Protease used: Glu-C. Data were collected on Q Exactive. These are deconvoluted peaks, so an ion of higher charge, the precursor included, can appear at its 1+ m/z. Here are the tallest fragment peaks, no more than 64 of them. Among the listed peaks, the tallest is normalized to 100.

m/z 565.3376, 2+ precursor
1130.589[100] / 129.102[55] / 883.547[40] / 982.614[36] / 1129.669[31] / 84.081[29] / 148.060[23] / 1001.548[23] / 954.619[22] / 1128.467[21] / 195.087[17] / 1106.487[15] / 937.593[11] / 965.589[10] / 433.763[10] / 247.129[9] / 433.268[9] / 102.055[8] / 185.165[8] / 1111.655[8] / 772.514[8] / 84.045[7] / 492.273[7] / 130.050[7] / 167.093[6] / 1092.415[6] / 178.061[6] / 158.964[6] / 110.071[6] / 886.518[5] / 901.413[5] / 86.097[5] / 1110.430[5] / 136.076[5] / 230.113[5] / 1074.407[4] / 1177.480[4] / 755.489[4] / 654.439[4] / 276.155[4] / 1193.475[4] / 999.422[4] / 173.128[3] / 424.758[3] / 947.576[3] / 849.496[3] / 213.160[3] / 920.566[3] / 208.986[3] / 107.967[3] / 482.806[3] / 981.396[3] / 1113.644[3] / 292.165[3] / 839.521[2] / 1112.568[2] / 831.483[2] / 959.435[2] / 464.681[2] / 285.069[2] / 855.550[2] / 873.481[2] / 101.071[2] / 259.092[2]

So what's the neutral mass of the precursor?
(m/z − 1.00728) × 2 = 1128.661 Da.

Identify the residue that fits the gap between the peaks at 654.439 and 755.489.
Here the gap is 101.050, a match for threonine (T) with its residue mass of 101.048.

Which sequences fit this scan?
KKRLQTQVE
Confidence in the match: firm, 99%

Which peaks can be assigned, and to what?
E-H2O immonium 84.045
K-NH3 immonium 84.081
L/I immonium 86.097
Q immonium 101.071
E immonium 102.055
y1-H2O 130.050
y1 148.060
y2 247.129
b7-H2O++ 433.268
b7-NH3++ 433.763
b8-H2O++ 482.806
b5 654.439
b6 755.489
a7 855.550
y7 873.481
b7 883.547
a8 954.619
b8-NH3 965.589
b8 982.614
precursor 1129.669

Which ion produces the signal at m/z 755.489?
m/z 755.489 is assigned as b6, that is, the first 6 residues (KKRLQT), charge 1+.